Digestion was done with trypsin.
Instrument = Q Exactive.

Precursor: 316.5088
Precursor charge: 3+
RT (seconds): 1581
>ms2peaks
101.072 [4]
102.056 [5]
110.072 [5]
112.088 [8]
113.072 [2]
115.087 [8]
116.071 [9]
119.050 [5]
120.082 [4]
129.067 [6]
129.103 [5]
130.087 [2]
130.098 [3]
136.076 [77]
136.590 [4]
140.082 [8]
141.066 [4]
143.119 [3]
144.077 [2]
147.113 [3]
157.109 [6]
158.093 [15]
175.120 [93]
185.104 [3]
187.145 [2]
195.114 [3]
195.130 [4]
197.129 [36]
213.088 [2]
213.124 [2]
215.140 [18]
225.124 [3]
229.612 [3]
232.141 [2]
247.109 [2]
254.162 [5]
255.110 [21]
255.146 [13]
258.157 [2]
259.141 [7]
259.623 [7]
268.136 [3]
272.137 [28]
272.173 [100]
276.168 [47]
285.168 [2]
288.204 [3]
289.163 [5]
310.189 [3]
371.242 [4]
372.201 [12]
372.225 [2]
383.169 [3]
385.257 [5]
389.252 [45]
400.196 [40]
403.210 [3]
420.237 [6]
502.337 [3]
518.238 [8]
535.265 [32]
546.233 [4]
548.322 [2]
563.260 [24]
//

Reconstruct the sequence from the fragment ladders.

The precursor ion at m/z 316.5088 carries charge 3+, so its neutral mass is 946.505 Da.

y-ion ladder, read starting at the C-terminus, from H2O plus a proton (19.018):
y1 175.120: +156.102 = R
y2 272.173: +97.053 = P
y3 385.257: +113.084 = L/I
y4 548.322: +163.065 = Y
Remaining mass between the last y ion and MH+: 399.19 = an unresolved gap

The b ions, taken from the N-terminus, build up from a proton (1.007):
b2 272.137: +271.130 = a mass that would fit D + R
b3 400.196: +128.059 = Q
b4 563.260: +163.064 = Y
Mass difference, last b ion to MH+ minus H2O: 366.24 = an unresolved gap

Reading, N- to C-terminus: {271.130}QYLPR (unresolved stretches are given as masses). Read L as L or I.

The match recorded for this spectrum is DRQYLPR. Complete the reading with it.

271.130 Da is DR, whose residues add up to 271.128.
Calculated mass 946.498 Da; observed 946.505 Da.

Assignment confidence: secure
Assignments: 101.07 -> Q immonium | 112.09 -> R-NH3 immonium | 136.08 -> Y immonium | 136.59 -> y2++ | 157.11 -> y1-H2O | 158.09 -> y1-NH3 | 175.12 -> y1 | 254.16 -> y2-H2O | 255.11 -> b2-NH3 | 255.15 -> y2-NH3 | 272.14 -> b2 | 272.17 -> y2 | 285.17 -> int(RQ) | 372.20 -> a3 | 383.17 -> b3-NH3 | 385.26 -> y3 | 400.20 -> b3 | 535.27 -> a4 | 546.23 -> b4-NH3 | 548.32 -> y4 | 563.26 -> b4